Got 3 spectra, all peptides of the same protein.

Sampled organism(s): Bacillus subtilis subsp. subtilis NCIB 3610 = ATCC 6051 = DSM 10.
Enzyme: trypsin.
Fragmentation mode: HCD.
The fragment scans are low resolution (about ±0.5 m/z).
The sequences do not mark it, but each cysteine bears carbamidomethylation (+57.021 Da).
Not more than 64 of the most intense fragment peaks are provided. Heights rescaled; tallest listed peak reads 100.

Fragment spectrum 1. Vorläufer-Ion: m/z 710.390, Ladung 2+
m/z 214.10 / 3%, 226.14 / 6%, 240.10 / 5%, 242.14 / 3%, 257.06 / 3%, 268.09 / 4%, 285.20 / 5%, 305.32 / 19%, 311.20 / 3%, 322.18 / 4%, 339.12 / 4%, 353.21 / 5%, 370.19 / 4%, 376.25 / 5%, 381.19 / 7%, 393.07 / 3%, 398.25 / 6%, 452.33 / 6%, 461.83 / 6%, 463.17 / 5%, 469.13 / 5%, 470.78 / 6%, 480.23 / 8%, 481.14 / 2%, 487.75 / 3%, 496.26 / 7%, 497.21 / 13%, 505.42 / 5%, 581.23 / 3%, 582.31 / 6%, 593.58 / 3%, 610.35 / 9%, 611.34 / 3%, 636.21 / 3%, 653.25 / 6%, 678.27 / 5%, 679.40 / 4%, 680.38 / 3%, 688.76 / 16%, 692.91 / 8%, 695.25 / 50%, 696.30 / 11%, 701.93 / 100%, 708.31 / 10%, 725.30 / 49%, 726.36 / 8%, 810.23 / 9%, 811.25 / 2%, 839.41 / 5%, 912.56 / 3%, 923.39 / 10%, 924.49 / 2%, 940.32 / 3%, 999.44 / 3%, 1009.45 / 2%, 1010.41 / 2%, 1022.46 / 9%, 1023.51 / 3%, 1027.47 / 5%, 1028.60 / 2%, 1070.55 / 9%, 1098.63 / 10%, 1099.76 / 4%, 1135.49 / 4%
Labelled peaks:
322.18: y_2 +FR
393.07: y_3 +A
581.23: y_5 +TS
695.25: y_6 +N
810.23: y_7 +D
923.39: y_8 +I
1022.46: y_9 +V
1135.49: y_10 +I
214.10: b_2 +RG
285.20: b_3 +A
398.25: b_4 +I
497.21: b_5 +V
610.35: b_6 +I
725.30: b_7 +D
839.41: b_8 +N
1027.47: b_10 +TS
1098.63: b_11 +A
463.17: y_4-17
678.27: y_6-17
268.09: b_3-17
381.19: b_4-17
708.31: b_7-17
1009.45: b_10-18
257.06: a_3
370.19: a_4
582.31: a_6
1070.55: a_11
480.23: y_4 or b_5-17
611.34: b_6+i
696.30: y_6+i
726.36: b_7+i
811.25: y_7+i
924.49: y_8+i
1023.51: y_9+i
1028.60: b_10+i
1099.76: b_11+i
Peptide candidates:
  RGAIVIDNTSAFR (prob. 99%)

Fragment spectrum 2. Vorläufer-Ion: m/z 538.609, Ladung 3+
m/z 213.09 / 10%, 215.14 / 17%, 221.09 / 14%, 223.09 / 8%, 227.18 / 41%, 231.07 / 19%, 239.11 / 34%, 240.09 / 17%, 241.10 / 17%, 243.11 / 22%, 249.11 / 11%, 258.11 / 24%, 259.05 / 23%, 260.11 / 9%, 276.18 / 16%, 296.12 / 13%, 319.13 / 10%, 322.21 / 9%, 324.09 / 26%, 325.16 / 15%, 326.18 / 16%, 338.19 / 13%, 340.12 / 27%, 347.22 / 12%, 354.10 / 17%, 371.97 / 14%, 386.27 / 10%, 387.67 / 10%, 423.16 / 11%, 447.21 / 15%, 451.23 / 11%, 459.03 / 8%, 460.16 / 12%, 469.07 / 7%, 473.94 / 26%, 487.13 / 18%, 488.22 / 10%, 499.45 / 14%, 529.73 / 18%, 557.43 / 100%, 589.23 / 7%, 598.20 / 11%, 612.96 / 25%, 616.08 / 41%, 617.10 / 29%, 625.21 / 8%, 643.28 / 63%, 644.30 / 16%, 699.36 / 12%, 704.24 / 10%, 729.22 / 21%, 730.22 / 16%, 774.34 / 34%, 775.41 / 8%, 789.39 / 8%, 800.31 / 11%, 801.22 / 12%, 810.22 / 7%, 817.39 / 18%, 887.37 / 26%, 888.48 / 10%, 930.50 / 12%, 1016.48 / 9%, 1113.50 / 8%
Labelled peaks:
319.13: y_3 +GDK
447.21: y_4 +K
643.28: y_6 +PV
322.21: y_6(2+)
774.34: y_7 +M
387.67: y_7(2+)
887.37: y_8 +I
1016.48: y_9 +E
1113.50: y_10 +P
557.43: y_10(2+)
598.20: b_5
625.21: y_6-18
241.10: b_2-18
354.10: b_3-18
231.07: a_2
371.97: b_3 or y_10(3+)
644.30: y_6+i
775.41: y_7+i
888.48: y_8+i
Peptide candidates:
  EEIEPEIMPVKGDK (prob. 99%)

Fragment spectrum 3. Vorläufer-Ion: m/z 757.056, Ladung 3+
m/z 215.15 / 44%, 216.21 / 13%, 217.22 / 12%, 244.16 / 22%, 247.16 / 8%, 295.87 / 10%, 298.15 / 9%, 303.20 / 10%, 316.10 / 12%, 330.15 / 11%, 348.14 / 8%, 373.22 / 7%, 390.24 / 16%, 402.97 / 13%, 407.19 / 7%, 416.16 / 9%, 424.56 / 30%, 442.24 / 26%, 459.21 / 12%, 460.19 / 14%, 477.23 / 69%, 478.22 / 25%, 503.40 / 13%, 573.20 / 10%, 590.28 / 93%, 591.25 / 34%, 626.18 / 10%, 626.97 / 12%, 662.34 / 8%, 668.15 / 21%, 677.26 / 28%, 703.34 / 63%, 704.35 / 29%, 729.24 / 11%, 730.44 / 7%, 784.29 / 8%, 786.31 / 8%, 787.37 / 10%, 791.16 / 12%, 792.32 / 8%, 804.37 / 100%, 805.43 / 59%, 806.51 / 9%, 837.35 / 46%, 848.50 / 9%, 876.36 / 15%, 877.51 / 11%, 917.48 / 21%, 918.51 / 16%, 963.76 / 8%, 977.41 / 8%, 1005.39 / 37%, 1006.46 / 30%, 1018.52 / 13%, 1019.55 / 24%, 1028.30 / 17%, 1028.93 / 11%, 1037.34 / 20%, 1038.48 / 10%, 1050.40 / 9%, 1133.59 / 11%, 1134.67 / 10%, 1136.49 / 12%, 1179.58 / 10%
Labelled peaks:
303.20: y_2 +KR
390.24: y_3 +S
477.23: y_4 +S
590.28: y_5 +L
703.34: y_6 +L
804.37: y_7 +T
917.48: y_8 +L
1018.52: y_9 +T
1133.59: y_10 +D
963.76: y_16(2+)
1028.30: y_17(2+) +E
215.15: b_2 +TL
729.24: b_6
876.36: b_7 +F
1005.39: b_8 +E
503.40: b_8(2+)
1136.49: b_9 +M
626.18: b_10(2+) +D
677.26: b_11(2+) +T
784.29: b_13(2+) +LT
373.22: y_3-17
460.19: y_4-17
786.31: y_7-18
787.37: y_7-17
316.10: a_3
977.41: a_8
478.22: y_4+i
591.25: y_5+i
704.35: y_6+i
805.43: y_7+i
1006.46: b_8+i
Peptide candidates:
  TLEDRNFEMDTLTLLSSKR (prob. 99%)

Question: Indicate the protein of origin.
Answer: Aspartate-semialdehyde dehydrogenase (asd, Q04797).

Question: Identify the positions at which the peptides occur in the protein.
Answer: TLEDRNFEMDTLTLLSSKR (23-41), RGAIVIDNTSAFR (89-101), EEIEPEIMPVKGDK (181-194).

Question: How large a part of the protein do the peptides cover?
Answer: They cover 13% of the protein, 46 of its 346 residues.